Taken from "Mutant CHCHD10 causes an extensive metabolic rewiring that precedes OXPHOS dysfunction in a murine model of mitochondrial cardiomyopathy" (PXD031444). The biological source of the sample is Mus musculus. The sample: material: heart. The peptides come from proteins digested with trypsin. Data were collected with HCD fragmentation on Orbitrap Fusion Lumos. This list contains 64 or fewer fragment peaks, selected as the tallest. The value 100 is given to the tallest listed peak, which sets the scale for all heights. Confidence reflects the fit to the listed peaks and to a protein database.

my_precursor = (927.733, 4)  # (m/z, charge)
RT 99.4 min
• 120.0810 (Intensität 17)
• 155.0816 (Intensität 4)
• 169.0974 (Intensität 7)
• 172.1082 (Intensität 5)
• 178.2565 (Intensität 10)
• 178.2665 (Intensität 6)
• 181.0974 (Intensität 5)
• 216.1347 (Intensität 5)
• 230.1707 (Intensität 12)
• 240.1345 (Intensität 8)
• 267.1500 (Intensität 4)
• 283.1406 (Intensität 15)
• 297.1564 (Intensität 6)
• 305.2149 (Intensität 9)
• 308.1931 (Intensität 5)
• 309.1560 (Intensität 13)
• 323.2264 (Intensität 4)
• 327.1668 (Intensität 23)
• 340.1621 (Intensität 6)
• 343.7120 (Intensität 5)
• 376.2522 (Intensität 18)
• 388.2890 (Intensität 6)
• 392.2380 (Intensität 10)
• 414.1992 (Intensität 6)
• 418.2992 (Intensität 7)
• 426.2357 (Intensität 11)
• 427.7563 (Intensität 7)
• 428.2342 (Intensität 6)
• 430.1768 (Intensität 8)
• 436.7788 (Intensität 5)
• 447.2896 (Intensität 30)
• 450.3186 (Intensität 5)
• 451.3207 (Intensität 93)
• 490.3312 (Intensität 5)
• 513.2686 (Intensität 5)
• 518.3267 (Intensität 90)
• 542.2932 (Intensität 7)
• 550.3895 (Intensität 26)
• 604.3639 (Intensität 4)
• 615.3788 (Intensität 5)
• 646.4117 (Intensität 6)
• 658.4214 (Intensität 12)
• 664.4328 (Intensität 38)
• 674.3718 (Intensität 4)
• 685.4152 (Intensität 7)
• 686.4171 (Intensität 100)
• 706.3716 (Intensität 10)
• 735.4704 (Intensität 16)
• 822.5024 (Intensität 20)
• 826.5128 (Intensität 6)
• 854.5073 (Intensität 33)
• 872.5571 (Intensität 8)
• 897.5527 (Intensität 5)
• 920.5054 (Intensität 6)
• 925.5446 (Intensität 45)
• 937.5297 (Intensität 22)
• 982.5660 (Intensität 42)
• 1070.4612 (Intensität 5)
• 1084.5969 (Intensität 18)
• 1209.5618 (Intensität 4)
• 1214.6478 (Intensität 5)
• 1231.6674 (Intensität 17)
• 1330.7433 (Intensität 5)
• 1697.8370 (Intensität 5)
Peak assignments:
| m/z | ion |
|---|---|
| 451.3207 | y1+ |
| 550.3895 | y2+ |
| 664.4328 | y3+ |
| 735.4704 | y4+ |
| 822.5024 | y5+ |
| 937.5297 | y6+ |
| 1084.5969 | y7+ |
| 1231.6674 | y8+ |
| 1330.7433 | y9+ |
| 376.2522 | b1+ |
| 447.2896 | b2+ |
| 518.3267 | b3+ |
| 615.3788 | b4+ |
| 686.4171 | b5+ |
| 854.5073 | b7+ |
| 925.5446 | b8+ |
| 982.5660 | b9+ |
| 920.5054 | y6-NH3+ |
| 1214.6478 | y8-NH3+ |
| 490.3312 | a3+ |
| 658.4214 | a5+ |
| 826.5128 | a7+ |
| 897.5527 | a8+ |
| 169.0974 | internal AP |
| 240.1345 | internal AAP |
| 297.1564 | internal PAAG |
| 309.1560 | internal PTQ-H2O |
| 327.1668 | internal PTQ |
| 414.1992 | internal SPTQ |
| 426.2357 | internal PTQV |
| 430.1768 | internal P(ox)GQM |
| 120.0810 | immonium F |
| 305.2149 | tag ion |
Putative IDs:
- (tmtpro)-AAAPAPAAGP(ox)GQMSFTFASPTQVFFDSANVK(tmtpro) (confidence 50%)
- (tmtpro)-AAAPAPAAGPGQM(ox)SFTFASPTQVFFDSANVK(tmtpro) (confidence 45%)
These differ only in where the modification sits.
Protein: ATP synthase F(1) complex subunit delta, mitochondrial (Atp5f1d, Q9D3D9) | Position in protein: 26-56 | Organism: Mus musculus | Measured neutral mass: 3706.903 Da